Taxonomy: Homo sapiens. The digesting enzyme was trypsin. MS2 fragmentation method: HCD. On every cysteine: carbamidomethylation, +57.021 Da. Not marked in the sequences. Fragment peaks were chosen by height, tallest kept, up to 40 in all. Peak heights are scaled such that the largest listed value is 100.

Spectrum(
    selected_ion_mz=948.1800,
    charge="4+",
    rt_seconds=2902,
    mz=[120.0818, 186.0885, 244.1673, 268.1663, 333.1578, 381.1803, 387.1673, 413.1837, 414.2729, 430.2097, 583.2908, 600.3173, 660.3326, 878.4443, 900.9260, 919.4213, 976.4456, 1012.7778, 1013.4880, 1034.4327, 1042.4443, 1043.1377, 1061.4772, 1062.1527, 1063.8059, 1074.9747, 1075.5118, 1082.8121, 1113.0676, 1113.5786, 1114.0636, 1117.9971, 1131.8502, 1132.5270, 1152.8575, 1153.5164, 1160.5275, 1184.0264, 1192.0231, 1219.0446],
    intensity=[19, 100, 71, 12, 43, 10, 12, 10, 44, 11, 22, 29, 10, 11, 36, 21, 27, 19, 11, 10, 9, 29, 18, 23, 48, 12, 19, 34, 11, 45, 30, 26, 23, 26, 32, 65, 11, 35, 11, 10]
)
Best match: ANFPLGPGPEGPM(+15.99)AAMSAMEPHHVNGSLGSGDMDGLPK (tentative) / ANFPLGPGPEGPMAAMSAM(+15.99)EPHHVNGSLGSGDMDGLPK (speculative) / ANFPLGPGPEGPMAAM(+15.99)SAMEPHHVNGSLGSGDMDGLPK (speculative)
Same sequence; the site is what is uncertain.
Measured neutral mass: 3788.691 Da
Explained peaks (best match): 120.0818: imm(F); 186.0885: b2; 244.1673: y2; 268.1663: int(PLG); 333.1578: b3; 381.1803: int(PGPE); 413.1837: b4-NH3; 414.2729: y4; 430.2097: b4; 583.2908: b6-NH3; 600.3173: b6; 660.3326: y6; 900.9260: y18-NH3++; 919.4213: y9; 976.4456: y10; 1012.7778: y30+++; 1184.0264: y23++